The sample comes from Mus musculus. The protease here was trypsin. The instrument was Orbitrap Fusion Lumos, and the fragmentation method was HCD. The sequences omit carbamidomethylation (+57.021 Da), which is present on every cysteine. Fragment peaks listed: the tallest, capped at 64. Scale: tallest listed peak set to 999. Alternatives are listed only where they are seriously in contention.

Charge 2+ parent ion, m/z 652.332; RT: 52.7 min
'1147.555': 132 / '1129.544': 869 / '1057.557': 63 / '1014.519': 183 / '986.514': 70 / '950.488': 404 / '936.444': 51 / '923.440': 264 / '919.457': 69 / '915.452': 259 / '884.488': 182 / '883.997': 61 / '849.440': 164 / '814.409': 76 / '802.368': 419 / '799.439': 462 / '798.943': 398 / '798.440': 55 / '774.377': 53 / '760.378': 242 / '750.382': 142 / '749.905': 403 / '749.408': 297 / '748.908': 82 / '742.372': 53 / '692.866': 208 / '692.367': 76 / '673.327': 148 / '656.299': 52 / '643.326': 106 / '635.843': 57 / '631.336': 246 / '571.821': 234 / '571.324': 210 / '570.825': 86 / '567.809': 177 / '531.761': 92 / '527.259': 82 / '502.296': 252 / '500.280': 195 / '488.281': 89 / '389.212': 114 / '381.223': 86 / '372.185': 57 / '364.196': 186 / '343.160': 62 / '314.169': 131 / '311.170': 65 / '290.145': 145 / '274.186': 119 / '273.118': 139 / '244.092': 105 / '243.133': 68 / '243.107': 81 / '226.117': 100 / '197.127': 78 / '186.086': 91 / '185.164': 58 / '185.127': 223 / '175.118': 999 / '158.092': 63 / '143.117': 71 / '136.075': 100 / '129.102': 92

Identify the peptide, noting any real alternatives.
(pyro)-QLRYEEIVDR - high, 99%

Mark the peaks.
136.08 [Imm-Y], 158.09 [y1-17], 175.12 [y1], 197.13 [a2], 243.13 [int. EI], 273.12 [y2-17], 290.15 [y2], 364.20 [b3-17], 372.19 [y3-17], 381.22 [b3], 389.21 [y3], 502.30 [y4], 527.26 [b4-17], 531.76 [y8-17(2+)], 631.34 [y5], 643.33 [prec-18(2+)], 656.30 [b5-17], 673.33 [b5], 742.37 [y6-18], 760.38 [y6], 774.38 [a6], 802.37 [b6], 915.45 [b7], 923.44 [y7], 1014.52 [b8], 1129.54 [b9]